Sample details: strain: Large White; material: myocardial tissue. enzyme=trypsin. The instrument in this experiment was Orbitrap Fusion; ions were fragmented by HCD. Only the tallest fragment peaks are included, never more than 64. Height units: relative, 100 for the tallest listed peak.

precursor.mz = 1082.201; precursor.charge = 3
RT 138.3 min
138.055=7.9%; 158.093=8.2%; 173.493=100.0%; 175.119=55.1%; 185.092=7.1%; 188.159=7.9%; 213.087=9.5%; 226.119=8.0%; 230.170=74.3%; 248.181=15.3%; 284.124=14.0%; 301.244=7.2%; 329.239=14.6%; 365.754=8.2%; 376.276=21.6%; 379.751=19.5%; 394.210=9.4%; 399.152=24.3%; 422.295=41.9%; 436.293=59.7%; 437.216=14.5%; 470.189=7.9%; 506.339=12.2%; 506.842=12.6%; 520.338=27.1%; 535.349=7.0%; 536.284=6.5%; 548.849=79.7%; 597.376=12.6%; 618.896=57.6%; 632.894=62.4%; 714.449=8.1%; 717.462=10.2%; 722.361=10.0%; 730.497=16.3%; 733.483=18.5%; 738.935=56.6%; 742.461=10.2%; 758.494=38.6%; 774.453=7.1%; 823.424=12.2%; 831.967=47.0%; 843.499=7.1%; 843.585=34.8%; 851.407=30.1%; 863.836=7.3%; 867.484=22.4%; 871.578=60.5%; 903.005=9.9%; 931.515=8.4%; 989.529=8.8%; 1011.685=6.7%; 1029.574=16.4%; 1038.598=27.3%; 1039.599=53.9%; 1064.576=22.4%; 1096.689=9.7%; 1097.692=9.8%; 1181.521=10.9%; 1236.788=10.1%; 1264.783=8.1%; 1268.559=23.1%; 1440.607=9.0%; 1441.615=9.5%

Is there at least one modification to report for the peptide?
Yes. On the peptide: a TMT 6/10/11-plex tag on the N-terminus and a TMT 6/10/11-plex tag on K3.

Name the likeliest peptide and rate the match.
(+229.16)-GNK(+229.16)IPAGPAPDADAAGDSGASDEWVFDR, probability 0.99

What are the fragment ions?
175.119 [y1+] | 437.216 [y3+] | 536.284 [y4+] | 722.361 [y5+] | 851.407 [y6+] | 1181.521 [y10+] | 1268.559 [y11+] | 1440.607 [y13+] | 758.494 [b3+] | 379.751 [b3++] | 871.578 [b4+] | 436.293 [b4++] | 520.338 [b6++] | 1096.689 [b7+] | 548.849 [b7++] | 597.376 [b8++] | 1264.783 [b9+] | 632.894 [b9++] | 738.935 [b11++] | 774.453 [b12++] | 831.967 [b13++] | 867.484 [b14++] | 903.005 [b15++] | 931.515 [b16++] | 158.093 [y1-NH3+] | 730.497 [a3+] | 843.585 [a4+] | 1236.788 [a9+] | 185.092 [PD-CO internal] | 213.087 [PD internal] | 226.119 [PAG internal] | 284.124 [APD internal] | 394.210 [PAGPA internal] | 399.152 [PDAD internal] | 470.189 [PDADA internal] | 230.170 [whole tag] | 1097.692 [b7+ isotope] | 1441.615 [y13+ isotope]

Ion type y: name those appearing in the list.
y1, y3, y4, y5, y6, y10, y11 and y13.

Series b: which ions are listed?
b3, b4, b6, b7, b8, b9, b11, b12, b13, b14, b15 and b16.

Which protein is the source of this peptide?
Myosin-binding protein C, cardiac-type (A0A8D1JYK6), residues 873 to 900 (shared; other genes: 28).

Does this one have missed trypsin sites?
1, namely after K3.